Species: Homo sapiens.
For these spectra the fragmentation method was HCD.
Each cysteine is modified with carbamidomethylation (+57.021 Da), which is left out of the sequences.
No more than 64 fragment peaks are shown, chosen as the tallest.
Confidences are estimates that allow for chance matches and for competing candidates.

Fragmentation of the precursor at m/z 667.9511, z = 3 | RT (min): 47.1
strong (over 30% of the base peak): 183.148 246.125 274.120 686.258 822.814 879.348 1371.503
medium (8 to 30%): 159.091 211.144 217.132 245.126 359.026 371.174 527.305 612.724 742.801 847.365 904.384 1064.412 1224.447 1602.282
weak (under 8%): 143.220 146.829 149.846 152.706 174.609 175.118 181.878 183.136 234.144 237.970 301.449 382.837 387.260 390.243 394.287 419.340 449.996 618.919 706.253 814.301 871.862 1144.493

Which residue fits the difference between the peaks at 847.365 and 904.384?
The spacing of 57.019 matches glycine (G), whose residue mass is 57.021.

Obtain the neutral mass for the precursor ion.
Taking the proton mass 1.00728 off the m/z and then multiplying by 3 gives 2000.831 Da.

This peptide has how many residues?
The peptide is 15 residues long.

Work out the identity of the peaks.
234.144 (y2 +SK), 390.243 (y3 +R), 527.305 (y4 +H), 847.365 (y6 +CC), 904.384 (y7 +G), 1064.412 (y8 +C), 1224.447 (y9 +C), 612.724 (y9 2+), 1371.503 (y10 +F), 686.258 (y10 2+), 742.801 (y11 2+ +I), 822.814 (y12 2+ +C), 879.348 (y13 2+ +I), 245.126 (b2 +FP), 814.301 (y12-NH3 2+), 217.132 (a2), 183.148 (internal-PI-CO), 211.144 (internal-PI), 246.125 (internal-IC-CO), 274.120 (internal-IC), 371.174 (internal-PIC)

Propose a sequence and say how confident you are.
FPICIFCCGCCHRSK
P(correct): 0.99

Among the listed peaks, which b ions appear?
b2.

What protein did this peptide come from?
Hepcidin (HAMP, P81172), residues 63 to 77.